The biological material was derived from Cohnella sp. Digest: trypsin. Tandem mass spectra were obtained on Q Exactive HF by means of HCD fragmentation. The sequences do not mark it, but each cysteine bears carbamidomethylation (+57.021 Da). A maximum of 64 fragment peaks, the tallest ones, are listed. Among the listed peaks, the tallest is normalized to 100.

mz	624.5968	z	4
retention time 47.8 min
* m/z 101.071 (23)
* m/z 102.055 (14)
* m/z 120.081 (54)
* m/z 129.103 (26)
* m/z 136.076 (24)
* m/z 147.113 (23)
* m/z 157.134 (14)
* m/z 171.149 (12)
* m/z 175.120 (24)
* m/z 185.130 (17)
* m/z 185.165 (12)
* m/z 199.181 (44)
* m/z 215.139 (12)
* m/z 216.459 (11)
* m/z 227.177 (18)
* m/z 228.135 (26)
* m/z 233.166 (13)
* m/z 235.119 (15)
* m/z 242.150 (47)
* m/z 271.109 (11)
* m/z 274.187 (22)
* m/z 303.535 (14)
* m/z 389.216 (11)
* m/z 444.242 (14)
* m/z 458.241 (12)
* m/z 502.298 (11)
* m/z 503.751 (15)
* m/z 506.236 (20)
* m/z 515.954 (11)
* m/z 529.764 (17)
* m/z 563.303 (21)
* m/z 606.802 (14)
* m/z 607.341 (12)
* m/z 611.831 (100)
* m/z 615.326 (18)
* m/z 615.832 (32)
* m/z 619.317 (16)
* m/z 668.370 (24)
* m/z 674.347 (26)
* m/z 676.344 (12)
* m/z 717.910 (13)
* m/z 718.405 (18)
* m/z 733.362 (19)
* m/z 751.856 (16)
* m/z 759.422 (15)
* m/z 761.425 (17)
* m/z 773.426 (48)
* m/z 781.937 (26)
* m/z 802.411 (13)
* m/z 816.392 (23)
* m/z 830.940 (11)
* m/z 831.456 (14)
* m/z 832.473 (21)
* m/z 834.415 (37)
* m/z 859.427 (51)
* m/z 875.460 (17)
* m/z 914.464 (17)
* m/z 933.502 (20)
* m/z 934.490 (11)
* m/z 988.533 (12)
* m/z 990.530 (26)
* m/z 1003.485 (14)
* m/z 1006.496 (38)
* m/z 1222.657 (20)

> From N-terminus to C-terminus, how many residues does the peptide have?
It has 22 residues.

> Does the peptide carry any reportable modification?
Nope.

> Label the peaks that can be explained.
101.071 imm. Q, 102.055 imm. E, 136.076 imm. Y, 175.120 y1, 228.135 int(LGG), 458.241 b9-H2O++, 506.236 b4, 563.303 y9++, 607.341 y16+++, 611.831 y10++, 619.317 b5, 668.370 y11++, 676.344 b6, 717.910 y12++, 718.405 y19+++, 733.362 b7, 773.426 y13-NH3++, 781.937 y13++, 816.392 b8-H2O, 831.456 y14++, 834.415 b8, 875.460 y7, 988.533 y8, 1222.657 y10

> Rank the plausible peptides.
RGEYLGGTVQVIPHITNEIKDR (good)

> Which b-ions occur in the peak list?
b4, b5, b6, b7 and b8.

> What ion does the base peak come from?
The peak at m/z 611.831 is the ion y10++, which here means the last 10 residues (PHITNEIKDR), charge 2+.

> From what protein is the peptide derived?
CTP synthase (pyrG, A0A3D9HTT2, Cohnella phaseoli), residues 104 to 125 (other genes whose proteins hold it: 1).